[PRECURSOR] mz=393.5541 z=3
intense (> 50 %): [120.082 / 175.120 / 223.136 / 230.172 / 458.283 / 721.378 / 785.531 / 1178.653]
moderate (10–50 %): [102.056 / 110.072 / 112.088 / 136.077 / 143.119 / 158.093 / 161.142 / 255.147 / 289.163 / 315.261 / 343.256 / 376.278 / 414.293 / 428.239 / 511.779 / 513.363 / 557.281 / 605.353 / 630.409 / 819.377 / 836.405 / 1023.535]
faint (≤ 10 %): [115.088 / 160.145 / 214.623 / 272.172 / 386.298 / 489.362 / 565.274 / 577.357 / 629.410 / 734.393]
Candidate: [TMT6plex]-IDFENRR (98%)
Elemental formula: C48[13C]4H84N15[15N]O15
Theoretical neutral mass: 1177.6407 Da
Precursor mass error: -0.2 ppm
Bond coverage: 5 of 6
Protein's organism: Cupriavidus necator
Order not shown by the fragments: N5-R6
Assignments:
y1 +R 175.12
y3^2 +NR 223.14
y5 +FE 721.38
y6 +D 836.41
b1 +[TMT6plex]-I 343.26
b2 +D 458.28
b3 +F 605.35
b4 +E 734.39
y1-NH3 158.09
y3-NH3 428.24
y3-NH3^2 214.62
y4-NH3 557.28
y6-NH3 819.38
a1 315.26
a3 577.36
precursor 1178.65
imm(E) 102.06
imm(R-NH3) 112.09
imm(F) 120.08
intact tag 230.17

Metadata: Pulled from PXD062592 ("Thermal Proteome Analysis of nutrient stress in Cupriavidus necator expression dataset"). The origin of the sample is Cupriavidus necator H16. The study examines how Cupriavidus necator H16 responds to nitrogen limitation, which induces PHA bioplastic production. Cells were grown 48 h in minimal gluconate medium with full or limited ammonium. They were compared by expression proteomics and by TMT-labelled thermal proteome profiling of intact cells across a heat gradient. The sample: strain: H16; material: cells. Proteolysis: trypsin. The instrument used was Q Exactive. Charge deconvolution was applied to those fragments whose charge was readable.